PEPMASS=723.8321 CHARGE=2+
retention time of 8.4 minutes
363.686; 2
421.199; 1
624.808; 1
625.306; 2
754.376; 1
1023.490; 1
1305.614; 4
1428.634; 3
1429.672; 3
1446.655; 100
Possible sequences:
1) FTELDDEREHR (0.60)
Observed mass: 1445.650 Da
Peaks accounted for: 1446.655 is prec+ | 363.686 is y5++ | 421.199 is y6++

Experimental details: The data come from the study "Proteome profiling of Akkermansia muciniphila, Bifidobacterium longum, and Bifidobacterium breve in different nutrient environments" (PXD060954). organism=Akkermansia muciniphila ATCC BAA-835. Sample details: strain: ATCC BAA-835; treatment: monoculture; medium: BHI base medium; material: cell pellet; time: 24 h. Protease for the digest: trypsin. Mass spectrometer: timsTOF Pro.